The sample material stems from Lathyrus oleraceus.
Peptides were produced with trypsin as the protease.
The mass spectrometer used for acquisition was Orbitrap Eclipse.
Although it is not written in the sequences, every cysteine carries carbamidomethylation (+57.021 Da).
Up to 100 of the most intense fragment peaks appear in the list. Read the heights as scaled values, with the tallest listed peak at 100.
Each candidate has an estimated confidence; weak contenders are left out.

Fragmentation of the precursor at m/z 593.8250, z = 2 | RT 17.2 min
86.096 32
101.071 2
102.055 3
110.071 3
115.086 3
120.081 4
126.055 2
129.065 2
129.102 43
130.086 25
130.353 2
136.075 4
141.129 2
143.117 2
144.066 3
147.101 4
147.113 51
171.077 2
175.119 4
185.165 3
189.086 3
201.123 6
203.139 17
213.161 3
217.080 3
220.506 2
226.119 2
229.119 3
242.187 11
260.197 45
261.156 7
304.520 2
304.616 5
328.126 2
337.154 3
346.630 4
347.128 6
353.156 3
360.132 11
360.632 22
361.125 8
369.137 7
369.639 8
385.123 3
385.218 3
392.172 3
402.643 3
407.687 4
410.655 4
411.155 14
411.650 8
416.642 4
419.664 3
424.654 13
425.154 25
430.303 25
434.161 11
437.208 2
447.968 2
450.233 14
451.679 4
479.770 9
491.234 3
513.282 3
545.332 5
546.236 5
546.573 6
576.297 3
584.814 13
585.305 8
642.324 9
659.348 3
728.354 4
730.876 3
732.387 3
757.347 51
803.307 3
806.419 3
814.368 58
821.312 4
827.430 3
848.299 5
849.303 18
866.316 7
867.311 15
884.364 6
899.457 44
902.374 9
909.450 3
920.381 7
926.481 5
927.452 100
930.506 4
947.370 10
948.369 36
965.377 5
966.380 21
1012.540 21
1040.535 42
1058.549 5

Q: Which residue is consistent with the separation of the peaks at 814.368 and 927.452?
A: The gap amounts to 113.084; the matching residue is leucine or isoleucine (L/I) at residue mass 113.084.

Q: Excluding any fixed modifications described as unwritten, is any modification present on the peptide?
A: None to report.

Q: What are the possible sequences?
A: VERQEDGILK
Estimated probability: 0.99

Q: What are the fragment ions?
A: 86.096 immonium L/I, 101.071 immonium Q, 102.055 immonium E, 129.102 y1-18, 130.086 y1-17, 147.113 y1, 201.123 a2, 229.119 b2, 242.187 y2-18, 260.197 y2, 385.218 b3, 407.687 b7(2+), 430.303 y4, 479.770 y8(2+), 513.282 b4, 545.332 y5, 584.814 prec-18(2+), 642.324 b5, 757.347 b6, 814.368 b7, 899.457 a8, 909.450 b8-18, 927.452 b8, 1012.540 a9, 1040.535 b9

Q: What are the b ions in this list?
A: b2, b3, b4, b5, b6, b7, b8 and b9.